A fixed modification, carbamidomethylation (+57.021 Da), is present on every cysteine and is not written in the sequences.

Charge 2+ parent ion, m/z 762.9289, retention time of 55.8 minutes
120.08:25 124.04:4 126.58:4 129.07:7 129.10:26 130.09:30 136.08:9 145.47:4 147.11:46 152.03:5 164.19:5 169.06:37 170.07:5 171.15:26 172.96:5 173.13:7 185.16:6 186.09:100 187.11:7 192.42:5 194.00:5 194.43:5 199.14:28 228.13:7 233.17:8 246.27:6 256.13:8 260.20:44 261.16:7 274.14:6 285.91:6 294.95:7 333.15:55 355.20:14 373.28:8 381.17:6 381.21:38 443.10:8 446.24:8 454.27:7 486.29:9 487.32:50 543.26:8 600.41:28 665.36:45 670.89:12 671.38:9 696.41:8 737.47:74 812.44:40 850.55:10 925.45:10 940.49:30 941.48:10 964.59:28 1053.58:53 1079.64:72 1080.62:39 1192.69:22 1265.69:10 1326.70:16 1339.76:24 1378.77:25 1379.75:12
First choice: GQFLDNLHINLLK
Confidence in the match: secure
Chemical formula: C70H113N19O19; Theoretical neutral mass: 1523.8460 Da; Explained intensity: 58%; Bonds covered: 11 of 12; Protein match: UDP-glucose:glycoprotein glucosyltransferase 2 (UGGT2, Q9NYU1); Protein positions: 95-107; Organism: Homo sapiens; Residues the ladder does not order: G1-Q2
Identified fragments: y1 +K 147.11, y2 +L 260.20, y3 +L 373.28, y4 +N 487.32, y5 +I 600.41, y6 +H 737.47, y7 +L 850.55, y8 +N 964.59, y9 +D 1079.64, y10 +L 1192.69, y11 +F 1339.76, b2 +GQ 186.09, b3 +F 333.15, b4 +L 446.24, b8 925.45, b11 +INL 1265.69, b12 +L 1378.77, y1-H2O 129.10, y1-NH3 130.09, b2-NH3 169.06, b5-H2O 543.26, int NL 228.13, F immonium 120.08

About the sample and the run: The sample was obtained from Homo sapiens. Ions fragmented via HCD.